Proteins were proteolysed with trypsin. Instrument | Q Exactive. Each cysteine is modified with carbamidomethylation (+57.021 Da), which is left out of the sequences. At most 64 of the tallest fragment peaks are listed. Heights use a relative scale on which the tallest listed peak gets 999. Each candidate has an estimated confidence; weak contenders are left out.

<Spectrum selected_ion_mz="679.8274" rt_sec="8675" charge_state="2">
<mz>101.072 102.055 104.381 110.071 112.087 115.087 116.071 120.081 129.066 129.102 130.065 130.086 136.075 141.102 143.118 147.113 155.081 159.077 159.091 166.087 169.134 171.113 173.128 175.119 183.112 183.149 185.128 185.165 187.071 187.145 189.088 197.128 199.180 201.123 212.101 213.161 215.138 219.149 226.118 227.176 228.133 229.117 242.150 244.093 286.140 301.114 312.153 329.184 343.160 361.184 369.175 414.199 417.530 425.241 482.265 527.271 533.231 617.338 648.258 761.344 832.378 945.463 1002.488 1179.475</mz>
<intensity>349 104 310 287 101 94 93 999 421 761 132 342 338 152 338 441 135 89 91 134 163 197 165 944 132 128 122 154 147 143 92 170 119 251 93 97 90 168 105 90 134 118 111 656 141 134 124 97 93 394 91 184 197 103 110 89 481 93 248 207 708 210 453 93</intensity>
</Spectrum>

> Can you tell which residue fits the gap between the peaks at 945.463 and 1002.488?
The peaks are 57.025 apart, matching glycine (G) with residue mass 57.021.

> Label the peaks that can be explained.
175.119 y1 +R, 361.184 y3 +AD, 533.231 y5 +GD, 648.258 y6 +D, 761.344 y7 +L, 832.378 y8 +A, 945.463 y9 +I, 1002.488 y10 +G, 129.066 b2 +GA, 244.093 b3 +D, 414.199 b5 +LG, 101.072 a2, 242.150 int(GIA), 286.140 int(DLG), 112.087 R-NH3 immonium

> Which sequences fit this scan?
GADLGIALDGDADR
Confidence in the match: 0.99

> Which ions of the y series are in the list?
y1, y3, y5, y6, y7, y8, y9 and y10.

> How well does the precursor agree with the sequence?
The computed m/z is 679.8310; the error is therefore -5.2 ppm.

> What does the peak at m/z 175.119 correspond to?
Peak m/z 175.119 -> y1: the last residue (R), charge 1+.

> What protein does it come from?
Phosphoglucosamine mutase (glmM, Q7WMD0), residues 243 to 256.